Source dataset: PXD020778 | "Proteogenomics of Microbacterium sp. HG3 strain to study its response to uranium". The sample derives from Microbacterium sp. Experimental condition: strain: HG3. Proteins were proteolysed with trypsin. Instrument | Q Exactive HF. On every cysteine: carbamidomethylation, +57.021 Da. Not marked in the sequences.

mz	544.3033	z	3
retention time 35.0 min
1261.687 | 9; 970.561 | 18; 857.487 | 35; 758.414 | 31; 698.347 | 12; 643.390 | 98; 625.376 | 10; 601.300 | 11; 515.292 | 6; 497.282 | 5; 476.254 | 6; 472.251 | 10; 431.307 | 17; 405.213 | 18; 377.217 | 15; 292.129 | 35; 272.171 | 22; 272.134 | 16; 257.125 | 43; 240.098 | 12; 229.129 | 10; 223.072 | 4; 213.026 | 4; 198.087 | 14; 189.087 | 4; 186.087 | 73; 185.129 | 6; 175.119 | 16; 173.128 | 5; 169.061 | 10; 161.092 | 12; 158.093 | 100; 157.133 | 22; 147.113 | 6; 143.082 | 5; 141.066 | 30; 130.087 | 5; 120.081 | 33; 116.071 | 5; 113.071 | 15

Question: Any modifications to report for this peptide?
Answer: No, none to report.

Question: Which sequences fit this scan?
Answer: NAAISGFIVDPDRKK (prob. 99%)

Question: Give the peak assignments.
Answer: 120.081: F immonium; 130.087: y1-NH3; 143.082: AA internal; 147.113: y1; 157.133: AI-CO internal; 158.093: a2; 169.061: b2-NH3; 185.129: AI internal; 186.087: b2; 229.129: a3; 240.098: b3-NH3; 257.125: b3; 272.134: DR internal; 292.129: SGF internal; 405.213: ISGF internal; 431.307: y3; 497.282: PDRK internal; 625.376: y5-H2O; 643.390: y5; 758.414: y6; 857.487: y7; 970.561: y8; 1261.687: y11

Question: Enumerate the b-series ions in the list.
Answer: b2 and b3.

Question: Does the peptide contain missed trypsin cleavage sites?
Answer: 2: after R13 and K14.